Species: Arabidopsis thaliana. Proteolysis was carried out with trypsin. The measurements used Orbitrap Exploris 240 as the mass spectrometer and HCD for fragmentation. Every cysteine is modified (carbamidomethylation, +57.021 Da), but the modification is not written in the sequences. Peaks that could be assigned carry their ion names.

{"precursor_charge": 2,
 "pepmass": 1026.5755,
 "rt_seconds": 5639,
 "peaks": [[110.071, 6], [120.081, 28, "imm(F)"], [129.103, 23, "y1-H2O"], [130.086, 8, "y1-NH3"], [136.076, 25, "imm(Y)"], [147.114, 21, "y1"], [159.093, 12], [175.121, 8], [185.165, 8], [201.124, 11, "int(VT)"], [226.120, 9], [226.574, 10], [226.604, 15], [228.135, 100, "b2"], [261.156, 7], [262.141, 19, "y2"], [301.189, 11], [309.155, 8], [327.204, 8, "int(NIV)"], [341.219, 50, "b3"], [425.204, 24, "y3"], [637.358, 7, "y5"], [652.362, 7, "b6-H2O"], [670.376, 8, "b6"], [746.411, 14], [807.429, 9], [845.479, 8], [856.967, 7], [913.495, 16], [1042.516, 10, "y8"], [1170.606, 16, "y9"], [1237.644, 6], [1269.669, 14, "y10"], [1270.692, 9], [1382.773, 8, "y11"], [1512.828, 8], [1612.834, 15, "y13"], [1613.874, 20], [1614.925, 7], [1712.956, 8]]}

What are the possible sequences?
INIVTEIVKEFELVYN[+0.9840]K (almost certain)

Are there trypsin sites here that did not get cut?
The number of missed sites is 1: after K9.

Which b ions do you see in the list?
b2, b3 and b6.